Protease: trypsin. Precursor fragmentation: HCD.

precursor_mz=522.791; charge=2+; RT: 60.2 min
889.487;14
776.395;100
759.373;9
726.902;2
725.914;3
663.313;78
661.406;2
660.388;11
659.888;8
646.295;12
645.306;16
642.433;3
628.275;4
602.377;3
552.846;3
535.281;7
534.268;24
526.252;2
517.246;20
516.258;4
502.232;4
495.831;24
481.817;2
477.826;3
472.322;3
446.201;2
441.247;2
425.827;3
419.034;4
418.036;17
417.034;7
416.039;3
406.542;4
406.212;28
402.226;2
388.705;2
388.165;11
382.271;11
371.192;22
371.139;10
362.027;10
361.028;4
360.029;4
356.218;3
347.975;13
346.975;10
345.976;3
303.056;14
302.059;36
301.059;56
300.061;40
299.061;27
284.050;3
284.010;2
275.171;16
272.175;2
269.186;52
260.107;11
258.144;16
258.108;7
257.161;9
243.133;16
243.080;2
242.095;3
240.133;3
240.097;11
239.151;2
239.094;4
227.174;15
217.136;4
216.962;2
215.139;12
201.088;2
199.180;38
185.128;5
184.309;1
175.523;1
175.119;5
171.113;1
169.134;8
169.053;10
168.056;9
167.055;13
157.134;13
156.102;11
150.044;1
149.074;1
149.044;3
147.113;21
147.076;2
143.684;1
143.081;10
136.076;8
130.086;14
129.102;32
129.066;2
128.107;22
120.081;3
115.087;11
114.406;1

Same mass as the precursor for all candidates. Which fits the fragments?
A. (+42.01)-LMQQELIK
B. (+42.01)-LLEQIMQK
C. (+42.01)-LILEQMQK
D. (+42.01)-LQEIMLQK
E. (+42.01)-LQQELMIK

It is C, (+42.01)-LILEQMQK.

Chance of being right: 99%
Labelled peaks:
- 128.107: a1+
- 129.102: y1-H2O+
- 130.086: y1-NH3+
- 147.113: y1+
- 156.102: b1+
- 199.180: int. IL-CO
- 215.139: int. LE-CO
- 227.174: int. IL
- 240.097: int. EQ-H2O
- 243.133: int. LE
- 257.161: y2-H2O+
- 258.108: int. EQ
- 258.144: y2-NH3+
- 260.107: int. QM
- 269.186: b2+
- 275.171: y2+
- 356.218: int. ILE
- 371.192: int. LEQ
- 382.271: b3+
- 388.165: int. QMQ
- 388.705: y6++
- 406.212: y3+
- 502.232: int. LEQM
- 516.258: y4-H2O+
- 517.246: y4-NH3+
- 534.268: y4+
- 645.306: y5-H2O+
- 663.313: y5+
- 759.373: y6-NH3+
- 776.395: y6+
- 889.487: y7+